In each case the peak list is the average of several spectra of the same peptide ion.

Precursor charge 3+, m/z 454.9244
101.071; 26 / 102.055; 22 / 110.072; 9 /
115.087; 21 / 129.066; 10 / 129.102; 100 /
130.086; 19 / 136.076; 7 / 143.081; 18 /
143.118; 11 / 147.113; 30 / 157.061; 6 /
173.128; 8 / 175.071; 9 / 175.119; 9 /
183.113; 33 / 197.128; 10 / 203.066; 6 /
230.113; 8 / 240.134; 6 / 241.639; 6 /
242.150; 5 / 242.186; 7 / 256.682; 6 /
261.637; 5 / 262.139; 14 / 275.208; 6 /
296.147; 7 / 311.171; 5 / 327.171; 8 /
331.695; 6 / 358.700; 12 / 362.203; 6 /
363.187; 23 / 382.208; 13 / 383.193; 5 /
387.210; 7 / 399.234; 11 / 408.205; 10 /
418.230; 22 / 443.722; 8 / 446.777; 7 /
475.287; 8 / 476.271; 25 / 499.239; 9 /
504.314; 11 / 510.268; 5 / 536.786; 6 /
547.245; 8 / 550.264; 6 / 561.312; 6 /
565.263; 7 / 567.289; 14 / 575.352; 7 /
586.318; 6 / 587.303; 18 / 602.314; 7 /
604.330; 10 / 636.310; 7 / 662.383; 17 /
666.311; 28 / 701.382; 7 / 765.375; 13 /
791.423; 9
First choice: LK[+31.9898]QGIESATQKK
Confidence: firm, 98%
Modifications: dioxidation on K2 | Calculated monoisotopic mass: 1361.7514 Da | Backbone bonds with an ion: 6 of 11 | Protein: Nucleotide-binding protein YajQ (yajQ, P0A8E7) | Taxon: Escherichia coli | Residues the ladder does not order: L1-I5, T9-Q10
Peak annotations:
mz,ion
101.071,immonium Q
102.055,immonium E
129.102,y1-H2O
130.086,y1-NH3
147.113,y1
275.208,y2
331.695,y6++
387.210,y7-H2O++
504.314,y4
536.786,y10-NH3++
575.352,y5
662.383,y6
701.382,b6
791.423,y7

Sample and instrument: The sample was prepared from Escherichia coli. Fragmentation mode: HCD.